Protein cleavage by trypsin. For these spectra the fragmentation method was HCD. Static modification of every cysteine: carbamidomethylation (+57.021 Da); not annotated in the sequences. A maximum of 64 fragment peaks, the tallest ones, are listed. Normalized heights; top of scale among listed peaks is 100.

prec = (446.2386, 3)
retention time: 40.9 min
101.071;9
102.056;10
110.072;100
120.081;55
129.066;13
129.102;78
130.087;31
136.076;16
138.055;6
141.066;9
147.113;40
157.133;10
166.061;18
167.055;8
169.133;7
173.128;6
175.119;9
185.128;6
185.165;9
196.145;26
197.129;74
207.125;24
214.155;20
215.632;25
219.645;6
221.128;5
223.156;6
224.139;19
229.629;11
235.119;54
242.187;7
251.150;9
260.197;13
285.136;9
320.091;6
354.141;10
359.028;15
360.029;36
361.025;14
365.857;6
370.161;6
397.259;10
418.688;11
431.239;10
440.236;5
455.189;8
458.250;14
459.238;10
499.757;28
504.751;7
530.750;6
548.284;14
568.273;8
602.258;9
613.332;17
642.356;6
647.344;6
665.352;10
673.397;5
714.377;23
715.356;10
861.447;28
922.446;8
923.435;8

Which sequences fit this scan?
QLPHFTSEHIK, 0.99

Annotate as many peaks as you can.
m/z 101.071: a1
m/z 102.056: imm. E
m/z 110.072: imm. H
m/z 120.081: imm. F
m/z 129.102: y1-18
m/z 130.087: y1-17
m/z 147.113: y1
m/z 207.125: int. PH-28
m/z 214.155: a2
m/z 223.156: int. HI-28
m/z 224.139: b2-18
m/z 229.629: b4-18^2
m/z 235.119: int. PH
m/z 242.187: y2-18
m/z 251.150: int. HI
m/z 260.197: y2
m/z 285.136: int. HF
m/z 354.141: int. SEH
m/z 365.857: y9^3
m/z 397.259: y3
m/z 440.236: precursor-18^3
m/z 455.189: int. TSEH
m/z 458.250: b4-18
m/z 459.238: b4-17
m/z 499.757: y8^2
m/z 530.750: b9-17^2
m/z 548.284: y9^2
m/z 613.332: y5
m/z 714.377: y6
m/z 861.447: y7
m/z 922.446: b8-18
m/z 923.435: b8-17